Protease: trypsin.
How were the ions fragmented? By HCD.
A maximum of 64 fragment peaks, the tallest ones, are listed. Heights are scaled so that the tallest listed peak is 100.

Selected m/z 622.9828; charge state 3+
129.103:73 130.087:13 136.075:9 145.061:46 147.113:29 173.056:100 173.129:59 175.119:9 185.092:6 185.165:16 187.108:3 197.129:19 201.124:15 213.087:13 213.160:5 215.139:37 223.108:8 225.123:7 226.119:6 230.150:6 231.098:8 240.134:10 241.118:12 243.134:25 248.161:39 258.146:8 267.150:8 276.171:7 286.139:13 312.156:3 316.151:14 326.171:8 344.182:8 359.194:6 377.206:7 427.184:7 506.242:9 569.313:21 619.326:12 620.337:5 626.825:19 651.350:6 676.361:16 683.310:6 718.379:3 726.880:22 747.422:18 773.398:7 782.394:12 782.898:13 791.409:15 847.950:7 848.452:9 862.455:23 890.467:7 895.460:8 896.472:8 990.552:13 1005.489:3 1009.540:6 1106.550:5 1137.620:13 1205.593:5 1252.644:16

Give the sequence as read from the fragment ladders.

Precursor: m/z 622.9828; charge: 3+; neutral mass: 1865.927 Da.

y-ion series, C-terminus onward, starting at 19.018 (water plus a proton):
y1 147.113: +128.095 = K
y2 248.161: +101.048 = T
y3 377.206: +129.045 = E
y4 506.242: +129.036 = E
y5 619.326: +113.084 = L/I
y6 747.422: +128.096 = K
y7 862.455: +115.033 = D
y8 990.552: +128.097 = K
y9 1137.620: +147.068 = F
y10 1252.644: +115.024 = D
Step from the last y ion to MH+: 614.29 = a gap (residues unknown)

b-ion ladder, read starting at the N-terminus, from a single proton (1.007):
b ion 173.056: +172.049 = possibly D + G (order not shown)
b ion 286.139: +113.083 = L/I
b ion 1005.489: +719.350 = a gap (residues unknown)

Across the two ladders, b 286.139 to the complement of y 1252.644: 329.16 = a gap (residues unknown)

These singly charged ions give only part of the sequence: <gap 172.049>L<gap 329.16>DFKDKLEETK. Any L could be I.

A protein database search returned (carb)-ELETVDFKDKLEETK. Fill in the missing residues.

(carb)-E accounts for the 172.049 gap (calc. 172.048).
ETV accounts for the 329.16 gap (calc. 329.159).
Peptide mass: 1865.926 Da (calculated).

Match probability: 99%
Matched peaks:
m/z 147.11: y1
m/z 248.16: y2
m/z 377.21: y3
m/z 506.24: y4
m/z 619.33: y5
m/z 747.42: y6
m/z 862.46: y7
m/z 990.55: y8
m/z 1137.62: y9
m/z 569.31: y9++
m/z 1252.64: y10
m/z 626.83: y10++
m/z 676.36: y11++
m/z 726.88: y12++
m/z 791.41: y13++
m/z 847.95: y14++
m/z 173.06: b1
m/z 286.14: b2
m/z 1005.49: b8
m/z 129.10: y1-H2O
m/z 130.09: y1-NH3
m/z 230.15: y2-H2O
m/z 359.19: y3-H2O
m/z 718.38: y12-NH3++
m/z 782.39: y13-H2O++
m/z 782.90: y13-NH3++
m/z 145.06: a1
m/z 258.15: a2
m/z 173.13: internal TV-CO
m/z 201.12: internal TV
m/z 213.09: internal ET-H2O
m/z 215.14: internal LE-CO
m/z 225.12: internal LE-H2O
m/z 231.10: internal ET
m/z 243.13: internal LE
m/z 276.17: internal FK
m/z 316.15: internal TVD
m/z 326.17: internal LET-H2O
m/z 344.18: internal LET
m/z 848.45: y14++ isotope